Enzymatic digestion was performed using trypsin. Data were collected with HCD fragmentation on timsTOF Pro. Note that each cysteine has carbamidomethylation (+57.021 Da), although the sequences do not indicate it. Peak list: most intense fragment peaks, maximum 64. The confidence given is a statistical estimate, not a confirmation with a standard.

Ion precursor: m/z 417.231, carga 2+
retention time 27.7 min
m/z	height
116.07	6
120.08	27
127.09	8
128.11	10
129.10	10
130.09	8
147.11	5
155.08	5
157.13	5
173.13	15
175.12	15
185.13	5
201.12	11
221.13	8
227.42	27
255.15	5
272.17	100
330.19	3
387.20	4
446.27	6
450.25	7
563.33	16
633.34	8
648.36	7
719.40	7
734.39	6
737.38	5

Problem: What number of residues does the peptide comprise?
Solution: 7 amino acid residues.

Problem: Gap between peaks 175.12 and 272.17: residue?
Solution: The gap equals 97.05 and corresponds to proline (P), which has a residue mass of 97.05.

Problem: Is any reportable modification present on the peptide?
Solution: No modifications to list.

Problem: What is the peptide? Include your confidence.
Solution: VTFVDPR
ID confidence: 98%

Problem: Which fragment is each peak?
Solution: 120.08 is immonium F, 173.13 is a2, 175.12 is y1, 201.12 is b2, 255.15 is y2-NH3, 272.17 is y2, 330.19 is b3-H2O, 387.20 is y3, 633.34 is y5, 734.39 is y6

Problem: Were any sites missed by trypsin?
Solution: Zero missed sites.

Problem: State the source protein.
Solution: Cartilage intermediate layer protein 2 (CILP2, Q8IUL8), residues 607 to 613.

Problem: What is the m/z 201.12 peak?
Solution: The signal at m/z 201.12 is annotated b2: the first 2 residues (VT), charge 1+.

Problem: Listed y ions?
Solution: y1, y2, y3, y5 and y6.